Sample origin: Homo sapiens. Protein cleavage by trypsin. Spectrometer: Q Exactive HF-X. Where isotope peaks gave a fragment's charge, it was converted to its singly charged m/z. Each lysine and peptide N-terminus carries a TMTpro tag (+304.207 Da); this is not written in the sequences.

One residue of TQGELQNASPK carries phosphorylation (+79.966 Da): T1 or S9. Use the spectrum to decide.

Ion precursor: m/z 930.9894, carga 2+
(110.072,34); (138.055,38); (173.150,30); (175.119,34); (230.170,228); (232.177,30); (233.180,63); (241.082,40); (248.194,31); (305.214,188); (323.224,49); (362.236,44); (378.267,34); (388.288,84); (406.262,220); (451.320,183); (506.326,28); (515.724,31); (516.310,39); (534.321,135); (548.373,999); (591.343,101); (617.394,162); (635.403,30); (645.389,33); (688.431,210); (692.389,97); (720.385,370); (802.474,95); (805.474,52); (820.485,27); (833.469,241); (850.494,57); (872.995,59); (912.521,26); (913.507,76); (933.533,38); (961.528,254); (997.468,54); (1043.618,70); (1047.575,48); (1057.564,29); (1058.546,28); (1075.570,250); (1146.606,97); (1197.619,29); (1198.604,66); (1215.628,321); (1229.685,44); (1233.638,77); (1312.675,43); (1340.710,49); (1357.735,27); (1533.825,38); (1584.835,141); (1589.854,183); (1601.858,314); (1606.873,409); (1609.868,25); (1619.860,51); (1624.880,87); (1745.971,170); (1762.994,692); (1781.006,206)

The ion evidence from b4 at 720.385, b6 at 961.528 and b7 at 1075.570 matches a modified S9 and not a modification on T1. The site is S9, and the peptide is written TQGELQNAS[Phospho]PK.

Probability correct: 99%
Interpreted peaks:
- y2, 548.373
- b4, 720.385
- b9-H3PO4, 1215.628
- b6, 961.528
- b7, 1075.570
- b5, 833.469
- b1, 406.262
- y4-H3PO4, 688.431
- cleaved tag, 305.214
- y1, 451.320
- y3-H3PO4, 617.394
- b2, 534.321
- b3, 591.343
- b8, 1146.606
- a4, 692.389
- y5-H3PO4, 802.474
- y7-H3PO4, 1043.618
- a5, 805.474
- a7, 1047.575
- y9-H3PO4, 1229.685
- b10-H3PO4, 1312.675
- b2-H2O, 516.310
- a6, 933.533
- a1, 378.267
- b7-H2O, 1057.564
- a2, 506.326
- b7-NH3, 1058.546
- y10-H3PO4, 1357.735